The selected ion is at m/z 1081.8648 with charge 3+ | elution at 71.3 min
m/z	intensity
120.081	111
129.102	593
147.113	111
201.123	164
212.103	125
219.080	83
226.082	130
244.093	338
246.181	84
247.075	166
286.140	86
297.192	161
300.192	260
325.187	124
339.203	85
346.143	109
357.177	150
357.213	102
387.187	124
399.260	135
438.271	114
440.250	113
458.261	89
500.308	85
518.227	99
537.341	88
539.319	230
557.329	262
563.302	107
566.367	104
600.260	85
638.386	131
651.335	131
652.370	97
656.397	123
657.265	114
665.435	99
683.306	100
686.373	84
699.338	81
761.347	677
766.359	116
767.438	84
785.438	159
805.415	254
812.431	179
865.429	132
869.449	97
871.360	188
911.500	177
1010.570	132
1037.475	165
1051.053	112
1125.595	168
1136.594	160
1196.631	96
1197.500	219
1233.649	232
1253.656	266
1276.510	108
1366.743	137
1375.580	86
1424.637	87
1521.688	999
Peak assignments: 147.11 [y1], 246.18 [y2], 651.34 [y5], 766.36 [y6], 865.43 [y7], 1037.48 [y9], 1197.50 [y10], 1424.64 [y13], 1521.69 [y14], 761.35 [y14++], 247.08 [b2], 346.14 [b3], 812.43 [b8], 911.50 [b9], 1010.57 [b10], 1125.60 [b11], 563.30 [b11++], 1196.63 [b12], 1253.66 [b13], 1366.74 [b14], 805.42 [b16++], 129.10 [y1-H2O], 357.21 [y3-H2O], 219.08 [a2], 212.10 [internal-PGG], 226.08 [internal-NE-H2O], 244.09 [internal-NE], 286.14 [internal-VDA], 325.19 [internal-IPGG], 339.20 [internal-PGAI], 357.18 [internal-INE], 438.27 [internal-PGAIV], 537.34 [internal-PGAIVV], 120.08 [immonium F]
Best match: DMVKPGAIVVDAGINEIPGGIC[Carbamidomethyl]GDVDFEEVK
Certainty: high
Modifications: carbamidomethylation on C22 | Calculated monoisotopic mass: 3242.5839 Da | Precursor mass error: -3.5 ppm | Matched intensity: 63% | Bond coverage: 19 of 30 | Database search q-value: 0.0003 | Residues the ladder does not order: D1-M2, K4-I8, N15-E16, G19-I21, G23-D24, F27-E29

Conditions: Proteolysis: trypsin. Which instrument and fragmentation? Orbitrap Exploris 480 and HCD.